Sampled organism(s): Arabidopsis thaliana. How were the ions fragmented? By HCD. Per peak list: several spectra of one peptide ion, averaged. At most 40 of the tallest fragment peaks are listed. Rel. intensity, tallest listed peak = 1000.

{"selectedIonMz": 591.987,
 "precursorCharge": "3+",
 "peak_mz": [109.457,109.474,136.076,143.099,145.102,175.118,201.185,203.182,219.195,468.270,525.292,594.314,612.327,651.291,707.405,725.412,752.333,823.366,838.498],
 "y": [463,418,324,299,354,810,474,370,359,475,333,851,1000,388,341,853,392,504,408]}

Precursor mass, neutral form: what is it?
The m/z less the proton mass (1.00728), all multiplied by 3, is 1772.939 Da.

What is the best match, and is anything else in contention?
[iTRAQ8plex]-YGSLIIATGC[Carbamidomethyl]TASR
Conf.: 99%

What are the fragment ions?
| m/z | ion |
|---|---|
| 612.327 | b3 |
| 725.412 | b4 |
| 594.314 | b3-H2O |
| 175.118 | y1 |
| 823.366 | y8 |
| 468.270 | b1 |
| 838.498 | b5 |
| 752.333 | y7 |
| 651.291 | y6 |
| 707.405 | b4-H2O |
| 525.292 | b2 |
| 136.076 | imm(Y) |

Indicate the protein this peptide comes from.
Monodehydroascorbate reductase, chloroplastic/mitochondrial (MDAR5, P92947), residues 172 to 185.

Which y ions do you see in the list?
y1, y6, y7 and y8.

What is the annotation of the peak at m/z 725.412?
The peak at m/z 725.412 belongs to b4, i.e. the first 4 residues (YGSL), charge 1+.